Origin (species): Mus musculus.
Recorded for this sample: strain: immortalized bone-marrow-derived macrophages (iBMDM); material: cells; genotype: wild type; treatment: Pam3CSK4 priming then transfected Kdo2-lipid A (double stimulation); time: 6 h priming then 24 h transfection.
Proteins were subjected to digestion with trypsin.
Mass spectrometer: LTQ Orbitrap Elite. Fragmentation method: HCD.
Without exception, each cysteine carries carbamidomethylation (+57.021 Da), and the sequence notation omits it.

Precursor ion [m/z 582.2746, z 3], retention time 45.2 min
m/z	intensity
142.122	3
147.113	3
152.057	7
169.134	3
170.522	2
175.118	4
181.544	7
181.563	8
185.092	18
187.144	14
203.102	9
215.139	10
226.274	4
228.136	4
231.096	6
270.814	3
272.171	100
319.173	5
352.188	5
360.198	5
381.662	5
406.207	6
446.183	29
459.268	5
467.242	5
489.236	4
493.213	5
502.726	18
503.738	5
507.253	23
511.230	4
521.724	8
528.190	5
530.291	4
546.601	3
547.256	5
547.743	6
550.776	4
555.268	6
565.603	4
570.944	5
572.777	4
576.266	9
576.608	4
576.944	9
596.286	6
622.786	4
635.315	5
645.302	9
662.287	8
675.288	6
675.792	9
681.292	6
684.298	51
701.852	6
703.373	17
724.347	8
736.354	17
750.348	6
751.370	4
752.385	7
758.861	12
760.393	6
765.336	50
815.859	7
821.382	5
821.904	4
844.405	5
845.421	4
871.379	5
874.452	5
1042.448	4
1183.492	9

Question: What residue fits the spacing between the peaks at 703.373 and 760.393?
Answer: For a gap of 57.020, the match is glycine (G), with residue mass 57.021.

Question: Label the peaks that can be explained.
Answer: 175.118 is y1 | 319.173 is y3 | 352.188 is y7^2+ | 406.207 is y4 | 467.242 is b3 | 489.236 is y5-H2O | 493.213 is b7^2+ | 502.726 is y10-NH3^2+ | 507.253 is y5 | 511.230 is y10^2+ | 521.724 is b8^2+ | 576.266 is prec-H2O^3+ | 576.608 is prec-NH3^3+ | 596.286 is b4 | 703.373 is y7 | 724.347 is b5 | 760.393 is y8 | 871.379 is b6 | 874.452 is y9 | 1042.448 is b8

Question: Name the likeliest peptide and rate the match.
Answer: RFYEQM[+15.9949]NGPVTSGSR, 0.99

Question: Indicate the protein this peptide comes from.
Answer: Elongation factor 1-delta (Eef1d, P57776), residues 24 to 38.

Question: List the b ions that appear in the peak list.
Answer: b3, b4, b5, b6, b7 and b8.

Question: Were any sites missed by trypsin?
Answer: It contains 1, located after R1.

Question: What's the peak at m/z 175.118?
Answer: The peak at m/z 175.118 is y1: the last residue (R), charge 1+.